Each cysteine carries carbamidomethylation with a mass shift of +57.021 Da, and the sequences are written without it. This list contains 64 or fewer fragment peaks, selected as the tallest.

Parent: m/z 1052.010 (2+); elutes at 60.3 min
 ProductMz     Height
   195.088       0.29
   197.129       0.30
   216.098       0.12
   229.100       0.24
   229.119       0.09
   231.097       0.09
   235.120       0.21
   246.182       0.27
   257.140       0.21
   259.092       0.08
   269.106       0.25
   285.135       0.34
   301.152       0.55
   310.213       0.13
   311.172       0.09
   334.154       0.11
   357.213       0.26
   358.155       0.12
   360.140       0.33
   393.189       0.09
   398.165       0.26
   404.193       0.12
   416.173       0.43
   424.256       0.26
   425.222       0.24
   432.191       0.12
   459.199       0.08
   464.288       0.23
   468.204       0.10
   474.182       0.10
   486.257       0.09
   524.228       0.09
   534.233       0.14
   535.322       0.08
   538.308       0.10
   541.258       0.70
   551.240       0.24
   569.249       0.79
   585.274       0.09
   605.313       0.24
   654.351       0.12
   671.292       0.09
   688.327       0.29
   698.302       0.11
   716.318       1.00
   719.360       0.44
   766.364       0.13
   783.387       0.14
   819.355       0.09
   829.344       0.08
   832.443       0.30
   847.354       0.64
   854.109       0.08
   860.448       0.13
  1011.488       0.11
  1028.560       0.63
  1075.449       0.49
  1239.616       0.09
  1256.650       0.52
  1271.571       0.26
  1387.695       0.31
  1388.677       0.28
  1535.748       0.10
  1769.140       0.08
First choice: TAQMHFMPMPVLNTEEVK
ID confidence: 0.99
Modified residues: none
Calculated mass: 2101.9999 Da
Backbone bonds with an ion: 10 of 17
Taxon: Leishmania mexicana
Order taken from the database: T1-Q3, P8-M9, P10-V11, T14-E16, V17-K18
Assignments:
internal PV: 197.13
internal NT: 216.10
internal MP: 229.10
internal EV: 229.12
internal TE: 231.10
y2: 246.18
internal HF-CO: 257.14
internal EE: 259.09
internal MH: 269.11
internal HF: 285.14
b3: 301.15
internal PVL: 310.21
y3-H2O: 357.21
internal MPM: 360.14
a4: 404.19
internal MHF: 416.17
internal PVLN: 424.26
internal PMPV: 425.22
b4: 432.19
internal AQMH: 468.20
internal NTEE: 474.18
y4-H2O: 486.26
internal PMPVL: 538.31
a5: 541.26
b5-H2O: 551.24
b5: 569.25
y5: 605.31
a6: 688.33
b6-H2O: 698.30
b6: 716.32
y6: 719.36
b7-H2O: 829.34
y7: 832.44
b7: 847.35
y9: 1028.56
b9: 1075.45
y11-NH3: 1239.62
y11: 1256.65
b11: 1271.57
y12: 1387.70

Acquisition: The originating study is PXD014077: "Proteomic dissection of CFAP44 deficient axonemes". The sample comes from Leishmania mexicana MHOM/GT/2001/U1103. Digest: trypsin. Note that the data were acquired on Q Exactive with HCD fragmentation.